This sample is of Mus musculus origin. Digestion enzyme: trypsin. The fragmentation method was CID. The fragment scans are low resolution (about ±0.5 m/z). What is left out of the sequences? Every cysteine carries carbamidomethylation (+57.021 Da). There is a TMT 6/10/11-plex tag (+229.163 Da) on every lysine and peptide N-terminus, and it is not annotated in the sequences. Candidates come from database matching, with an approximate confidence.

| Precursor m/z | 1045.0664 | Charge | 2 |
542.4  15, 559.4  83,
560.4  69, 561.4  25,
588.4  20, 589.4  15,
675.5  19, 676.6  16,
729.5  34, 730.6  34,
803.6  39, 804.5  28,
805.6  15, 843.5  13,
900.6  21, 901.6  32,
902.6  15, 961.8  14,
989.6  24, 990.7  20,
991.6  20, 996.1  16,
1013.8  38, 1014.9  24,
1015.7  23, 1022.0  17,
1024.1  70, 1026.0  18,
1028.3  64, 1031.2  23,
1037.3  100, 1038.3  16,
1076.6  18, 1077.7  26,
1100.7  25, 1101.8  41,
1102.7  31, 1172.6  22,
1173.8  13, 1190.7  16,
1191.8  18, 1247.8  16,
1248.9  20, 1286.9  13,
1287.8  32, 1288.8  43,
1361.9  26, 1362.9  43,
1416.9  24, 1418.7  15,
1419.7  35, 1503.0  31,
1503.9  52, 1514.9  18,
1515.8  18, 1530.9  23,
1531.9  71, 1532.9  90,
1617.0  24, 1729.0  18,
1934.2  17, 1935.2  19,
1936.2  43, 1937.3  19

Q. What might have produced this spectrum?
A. {"GSTLSQWSLGNGIPVTSR": "very high"}

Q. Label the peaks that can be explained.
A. 542.4 -> y5-17, 559.4 -> y5, 588.4 -> b4, 675.5 -> b5, 729.5 -> y7, 803.6 -> b6, 843.5 -> y8, 900.6 -> y9, 989.6 -> b7, 1013.8 -> y10, 1014.9 -> y10 iso1, 1076.6 -> b8, 1100.7 -> y11, 1172.6 -> b9-17, 1173.8 -> b9-17 iso1, 1286.9 -> y12, 1530.9 -> b13

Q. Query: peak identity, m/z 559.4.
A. Ion y5 is the peak at m/z 559.4: the last 5 residues (PVTSR), charge 1+.

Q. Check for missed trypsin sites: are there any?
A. Count: 0.

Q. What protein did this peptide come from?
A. Endoplasmic reticulum metallopeptidase 1 (Ermp1, Q3UVK0), residues 803 to 820.